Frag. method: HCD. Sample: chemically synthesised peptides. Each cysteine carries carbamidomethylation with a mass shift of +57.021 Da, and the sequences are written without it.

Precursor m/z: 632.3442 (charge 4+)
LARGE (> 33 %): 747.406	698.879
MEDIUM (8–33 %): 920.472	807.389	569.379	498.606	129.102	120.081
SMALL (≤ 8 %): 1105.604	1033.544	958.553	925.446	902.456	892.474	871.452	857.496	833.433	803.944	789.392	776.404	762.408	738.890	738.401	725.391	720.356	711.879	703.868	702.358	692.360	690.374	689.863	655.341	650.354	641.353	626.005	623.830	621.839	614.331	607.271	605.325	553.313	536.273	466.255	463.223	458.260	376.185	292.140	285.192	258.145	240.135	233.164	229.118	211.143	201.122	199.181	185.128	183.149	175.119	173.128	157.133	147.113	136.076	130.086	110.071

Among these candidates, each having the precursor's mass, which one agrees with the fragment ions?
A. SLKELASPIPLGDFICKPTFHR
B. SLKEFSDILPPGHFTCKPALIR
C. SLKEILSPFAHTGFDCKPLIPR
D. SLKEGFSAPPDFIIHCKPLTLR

Answer: B

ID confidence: 99%
Interpreted peaks: [(110.071, "H immonium"), (120.081, "F immonium"), (157.133, "int AL-CO"), (173.128, "a2"), (175.119, "y1"), (183.149, "int LP-CO"), (185.128, "int AL"), (201.122, "b2"), (211.143, "int LP"), (229.118, "int DI"), (233.164, "y6³⁺"), (240.135, "int KE-H2O"), (258.145, "int KE"), (285.192, "y5²⁺"), (292.140, "int PGH"), (458.260, "b4"), (466.255, "y12³⁺"), (498.606, "y13³⁺"), (553.313, "y9²⁺"), (569.379, "y5"), (605.325, "b5"), (614.331, "b11²⁺"), (621.839, "y10²⁺"), (641.353, "y17³⁺"), (650.354, "y11²⁺"), (689.863, "y12-H2O²⁺"), (690.374, "y18³⁺"), (692.360, "b6"), (698.879, "y12²⁺"), (702.358, "b13-H2O²⁺"), (738.401, "y13-H2O²⁺"), (738.890, "y13-NH3²⁺"), (747.406, "y13²⁺"), (776.404, "b14-NH3²⁺"), (789.392, "b7-H2O"), (803.944, "y14²⁺"), (807.389, "b7"), (857.496, "y7"), (892.474, "a8"), (902.456, "b8-H2O"), (920.472, "b8"), (958.553, "y8"), (1033.544, "b9"), (1105.604, "y9")]